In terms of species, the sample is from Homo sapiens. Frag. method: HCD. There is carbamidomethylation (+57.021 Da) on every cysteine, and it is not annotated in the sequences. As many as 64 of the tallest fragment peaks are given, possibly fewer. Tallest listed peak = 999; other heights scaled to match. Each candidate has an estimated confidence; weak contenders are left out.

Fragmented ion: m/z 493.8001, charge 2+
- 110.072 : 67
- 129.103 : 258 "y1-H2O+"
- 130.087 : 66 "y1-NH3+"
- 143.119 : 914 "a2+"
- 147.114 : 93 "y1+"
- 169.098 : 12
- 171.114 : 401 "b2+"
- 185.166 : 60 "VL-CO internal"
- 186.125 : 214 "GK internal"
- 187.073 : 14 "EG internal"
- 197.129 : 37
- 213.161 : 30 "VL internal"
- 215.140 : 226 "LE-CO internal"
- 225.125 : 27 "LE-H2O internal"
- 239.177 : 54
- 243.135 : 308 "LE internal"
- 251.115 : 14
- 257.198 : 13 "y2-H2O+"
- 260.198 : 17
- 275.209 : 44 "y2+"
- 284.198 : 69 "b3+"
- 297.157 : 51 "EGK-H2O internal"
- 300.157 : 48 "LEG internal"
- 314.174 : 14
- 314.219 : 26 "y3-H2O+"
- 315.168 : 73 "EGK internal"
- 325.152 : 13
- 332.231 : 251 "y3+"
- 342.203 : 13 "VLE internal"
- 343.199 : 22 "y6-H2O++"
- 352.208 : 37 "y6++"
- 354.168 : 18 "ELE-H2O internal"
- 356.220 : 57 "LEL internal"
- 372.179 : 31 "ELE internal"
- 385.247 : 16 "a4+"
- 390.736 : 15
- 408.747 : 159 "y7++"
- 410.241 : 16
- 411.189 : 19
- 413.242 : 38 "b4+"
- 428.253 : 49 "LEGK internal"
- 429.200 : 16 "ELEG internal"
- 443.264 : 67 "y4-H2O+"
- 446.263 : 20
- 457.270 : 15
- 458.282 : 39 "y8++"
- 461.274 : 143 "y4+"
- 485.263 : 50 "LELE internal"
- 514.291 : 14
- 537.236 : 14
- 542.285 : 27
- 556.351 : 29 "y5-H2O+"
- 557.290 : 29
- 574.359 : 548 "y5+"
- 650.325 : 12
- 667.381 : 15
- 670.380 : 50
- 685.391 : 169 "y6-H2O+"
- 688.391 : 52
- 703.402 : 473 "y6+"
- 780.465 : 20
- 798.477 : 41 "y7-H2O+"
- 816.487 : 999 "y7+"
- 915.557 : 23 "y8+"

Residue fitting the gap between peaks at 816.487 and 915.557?
It works out to 99.070, which fits valine (V) (residue mass 99.068).

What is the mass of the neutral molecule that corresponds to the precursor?
It comes to 985.586 Da, via (m/z − 1.00728) × 2.

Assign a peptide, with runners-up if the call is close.
AVLELEGKK (prob. 0.99)

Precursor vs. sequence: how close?
The m/z should be 493.7977 in theory, so the error is +4.9 ppm.

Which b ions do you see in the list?
b2, b3 and b4.

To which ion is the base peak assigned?
mz=816.487; ion=y7+; description=the last 7 residues (LELEGKK), charge 1+